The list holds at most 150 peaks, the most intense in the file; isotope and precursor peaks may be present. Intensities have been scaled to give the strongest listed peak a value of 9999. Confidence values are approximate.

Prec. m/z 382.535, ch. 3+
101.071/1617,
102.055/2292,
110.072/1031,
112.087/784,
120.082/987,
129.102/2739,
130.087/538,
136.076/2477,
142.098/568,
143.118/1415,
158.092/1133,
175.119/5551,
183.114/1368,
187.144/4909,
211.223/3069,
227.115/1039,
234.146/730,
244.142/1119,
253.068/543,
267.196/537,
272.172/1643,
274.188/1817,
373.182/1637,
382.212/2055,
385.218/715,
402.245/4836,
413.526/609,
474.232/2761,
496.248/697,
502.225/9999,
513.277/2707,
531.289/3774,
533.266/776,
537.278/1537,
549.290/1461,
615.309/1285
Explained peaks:
  175.119 y1
  274.188 y2
  402.245 y3
  531.289 y4
  244.142 b2
  373.182 b3
  502.225 b4
  615.309 b5
  158.092 y1-17
  385.218 y3-17
  513.277 y4-18
  227.115 b2-17
  474.232 a4
  101.071 immonium Q
  102.055 immonium E
  112.087 immonium R-17
Peptide call: SREEIEQVR
Confidence: high
Elemental formula: C46H80N16O18; Calculated monoisotopic mass: 1144.5836 Da; Intensity explained: 59%; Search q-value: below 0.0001; Protein: Septation ring formation regulator EzrA (ezrA, O34894); Location: 136-144; Organism: Bacillus subtilis

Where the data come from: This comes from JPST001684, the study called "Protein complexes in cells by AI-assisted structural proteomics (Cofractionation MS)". Sample species: Bacillus subtilis subsp. subtilis str. 168. Sample conditions: strain: 168. Protease for the digest: trypsin. Note that the instrument was Q Exactive.